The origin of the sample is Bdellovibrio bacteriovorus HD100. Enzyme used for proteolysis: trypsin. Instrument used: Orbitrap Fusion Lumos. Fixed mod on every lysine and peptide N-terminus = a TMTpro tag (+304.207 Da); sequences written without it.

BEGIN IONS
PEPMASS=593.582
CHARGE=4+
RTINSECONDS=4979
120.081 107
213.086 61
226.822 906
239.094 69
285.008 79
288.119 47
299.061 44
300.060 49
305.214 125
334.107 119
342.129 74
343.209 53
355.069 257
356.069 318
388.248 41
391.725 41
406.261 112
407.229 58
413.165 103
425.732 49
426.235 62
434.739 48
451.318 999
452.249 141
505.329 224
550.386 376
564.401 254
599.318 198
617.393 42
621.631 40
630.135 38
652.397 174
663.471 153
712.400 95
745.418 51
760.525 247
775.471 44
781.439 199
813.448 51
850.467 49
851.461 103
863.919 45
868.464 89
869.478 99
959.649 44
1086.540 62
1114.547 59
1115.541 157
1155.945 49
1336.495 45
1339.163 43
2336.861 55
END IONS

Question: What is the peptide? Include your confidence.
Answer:
1. M[+15.9949]FITGESPDEALPVLK	99%

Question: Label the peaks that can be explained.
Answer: 120.081 immonium F, 288.119 int TGE, 305.214 cleaved tag, 342.129 int PDE, 413.165 int PDEA, 451.318 y1, 452.249 b1, 564.401 y2, 599.318 b2, 663.471 y3, 712.400 b3, 760.525 y4, 813.448 b4, 1086.540 b7